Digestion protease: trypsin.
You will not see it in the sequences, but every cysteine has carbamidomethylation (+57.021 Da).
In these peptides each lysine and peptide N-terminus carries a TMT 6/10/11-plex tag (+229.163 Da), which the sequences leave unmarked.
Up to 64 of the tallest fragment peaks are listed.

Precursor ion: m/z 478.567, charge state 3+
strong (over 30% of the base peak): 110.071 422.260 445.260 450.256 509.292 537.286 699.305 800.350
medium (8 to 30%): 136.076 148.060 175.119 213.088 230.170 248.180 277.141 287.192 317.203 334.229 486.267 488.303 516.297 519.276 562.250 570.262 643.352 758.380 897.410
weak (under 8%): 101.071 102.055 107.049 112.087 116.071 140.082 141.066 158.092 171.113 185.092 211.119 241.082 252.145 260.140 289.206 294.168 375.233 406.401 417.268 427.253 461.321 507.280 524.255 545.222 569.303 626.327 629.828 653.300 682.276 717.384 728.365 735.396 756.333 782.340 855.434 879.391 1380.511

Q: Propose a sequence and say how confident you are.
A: GYSPTHREEE
Certainty: 99%

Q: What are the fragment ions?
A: b3 537.286; b2 450.256; Imm-H 110.071; a2 422.260; y5 699.305; a3 509.292; y6 800.350; b1 287.192; whole tag 230.170; Imm-Y 136.076; b3-18 519.276; y4 562.250; y1 148.060; y7 897.410; y6-18 782.340; Imm-R-17 112.087; int(SP) 185.092; Imm-E 102.055; y4-17 545.222; int(HR) 294.168; y7-18 879.391; int(THRE) 524.255; b5 735.396; b5-18 717.384; y5-17 682.276

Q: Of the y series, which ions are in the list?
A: y1, y4, y5, y6 and y7.

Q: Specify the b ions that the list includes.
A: b1, b2, b3 and b5.